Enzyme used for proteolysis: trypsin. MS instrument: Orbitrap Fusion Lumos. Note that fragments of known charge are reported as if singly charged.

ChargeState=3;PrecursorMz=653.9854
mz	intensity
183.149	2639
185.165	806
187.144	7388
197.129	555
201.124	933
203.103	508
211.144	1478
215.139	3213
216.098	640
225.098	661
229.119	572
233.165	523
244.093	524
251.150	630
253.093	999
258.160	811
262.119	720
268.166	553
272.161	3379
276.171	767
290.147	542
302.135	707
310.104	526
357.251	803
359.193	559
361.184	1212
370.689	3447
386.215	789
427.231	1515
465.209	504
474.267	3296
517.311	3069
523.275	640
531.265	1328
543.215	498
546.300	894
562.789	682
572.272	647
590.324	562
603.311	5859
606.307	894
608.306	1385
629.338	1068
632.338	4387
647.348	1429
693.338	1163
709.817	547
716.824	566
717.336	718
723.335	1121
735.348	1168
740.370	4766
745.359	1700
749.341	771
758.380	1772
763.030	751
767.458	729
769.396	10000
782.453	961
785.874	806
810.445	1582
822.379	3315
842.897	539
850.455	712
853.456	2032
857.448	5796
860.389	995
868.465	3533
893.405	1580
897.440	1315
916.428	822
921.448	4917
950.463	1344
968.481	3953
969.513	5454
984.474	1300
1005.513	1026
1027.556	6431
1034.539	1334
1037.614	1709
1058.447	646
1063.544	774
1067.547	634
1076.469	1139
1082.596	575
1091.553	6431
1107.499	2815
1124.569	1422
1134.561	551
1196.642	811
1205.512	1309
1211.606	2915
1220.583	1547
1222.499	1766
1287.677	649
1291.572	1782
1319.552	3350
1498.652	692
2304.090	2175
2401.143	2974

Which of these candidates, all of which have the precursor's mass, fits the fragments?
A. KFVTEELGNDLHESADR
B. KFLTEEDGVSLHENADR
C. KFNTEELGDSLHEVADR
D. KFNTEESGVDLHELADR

Final answer: D, KFNTEESGVDLHELADR. In terms of matched b and y ions, the counts are 6 for A, 6 for B, 11 for C and 23 for D.

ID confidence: 99%
Annotated peaks: b_2-H2O (258.160); b_2 (276.171); y_2 (290.147); y_3 (361.184); y_6²⁺ (370.689); y_7²⁺ (427.231); y_4 (474.267); y_10²⁺ (562.789); y_5 (603.311); y_11²⁺ (606.307); y_13²⁺ (735.348); y_6 (740.370); b_6 (749.341); y_14²⁺ (785.874); y_15²⁺ (842.897); y_7 (853.456); b_8 (893.405); y_16²⁺ (916.428); y_8-H2O (950.463); y_8 (968.481); y_9 (1067.547); b_10 (1107.499); y_10 (1124.569); y_11 (1211.606); b_11 (1220.583)